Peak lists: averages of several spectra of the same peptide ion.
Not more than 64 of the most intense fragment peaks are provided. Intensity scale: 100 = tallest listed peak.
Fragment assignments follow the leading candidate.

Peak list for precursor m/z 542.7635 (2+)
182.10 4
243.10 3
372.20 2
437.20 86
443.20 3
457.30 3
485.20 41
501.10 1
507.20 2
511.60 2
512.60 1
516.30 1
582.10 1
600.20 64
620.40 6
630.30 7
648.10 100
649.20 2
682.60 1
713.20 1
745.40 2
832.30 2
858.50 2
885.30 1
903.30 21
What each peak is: 182.10 = y_1; 437.20 = y_4; 600.20 = y_5; 243.10 = b_2; 372.20 = b_3; 485.20 = b_4; 648.10 = b_5; 745.40 = b_6; 832.30 = b_7; 903.30 = b_8; 630.30 = b_5-H2O; 457.30 = a_4; 620.40 = a_5; 649.20 = b_5 13C
Sequence: LEEIYPSAY - confident
Modified residues: none | Theoretical neutral mass: 1083.5124 Da | Cleavages seen: 7 of 8 | Species: Schizosaccharomyces pombe | Order taken from the database: L1-E2

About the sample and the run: Sample: Schizosaccharomyces pombe. The technique used to fragment the peptides was CID. Fragments were measured at unit resolution, so match them within 0.5 m/z.